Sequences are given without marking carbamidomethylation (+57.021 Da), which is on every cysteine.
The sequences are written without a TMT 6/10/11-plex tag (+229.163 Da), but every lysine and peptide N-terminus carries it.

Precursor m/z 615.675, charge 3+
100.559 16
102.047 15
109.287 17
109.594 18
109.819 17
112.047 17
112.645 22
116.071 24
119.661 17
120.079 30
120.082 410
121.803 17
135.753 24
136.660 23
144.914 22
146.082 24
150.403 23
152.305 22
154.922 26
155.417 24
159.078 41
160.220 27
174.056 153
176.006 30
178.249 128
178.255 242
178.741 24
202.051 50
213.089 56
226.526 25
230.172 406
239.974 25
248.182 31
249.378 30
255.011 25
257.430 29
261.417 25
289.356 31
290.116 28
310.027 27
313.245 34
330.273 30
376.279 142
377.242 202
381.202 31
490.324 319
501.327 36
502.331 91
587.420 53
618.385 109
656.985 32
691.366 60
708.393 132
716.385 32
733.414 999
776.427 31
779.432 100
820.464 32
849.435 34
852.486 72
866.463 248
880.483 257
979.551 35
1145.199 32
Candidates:
  FLQDFVSAW[Dioxidation]NK (prob. 90%)
Theoretical neutral mass: 1843.9874 Da; Matched intensity: 67%; Observed mass: 1844.003 Da
Interpreted peaks: 733.414: b4, 120.082: Imm-F, 230.172: cleaved tag, 490.324: b2, 880.483: b5, 866.463: y5, 377.242: b1, 376.279: y1, 708.393: y3, 618.385: b3, 779.432: y4, 852.486: a5, 691.366: y3-NH3, 159.078: internal-SA, 979.551: b6, 849.435: y5-NH3, 716.385: b4-NH3, 290.116: internal-AW[Dioxidation]

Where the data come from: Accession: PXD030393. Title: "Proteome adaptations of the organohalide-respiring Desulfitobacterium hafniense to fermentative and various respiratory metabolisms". The sample was sourced from Desulfitobacterium hafniense DCB-2. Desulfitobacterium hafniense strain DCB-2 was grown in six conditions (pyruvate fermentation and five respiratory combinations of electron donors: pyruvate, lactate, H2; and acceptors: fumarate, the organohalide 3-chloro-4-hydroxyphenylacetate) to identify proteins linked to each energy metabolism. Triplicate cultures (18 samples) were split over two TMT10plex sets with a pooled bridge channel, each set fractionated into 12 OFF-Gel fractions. The sample: strain: DCB-2; material: cells; extract: OFF-Gel peptide fraction; fraction: 06. Enzyme used for proteolysis: trypsin. Instrument and fragmentation method: Orbitrap Fusion Lumos, HCD.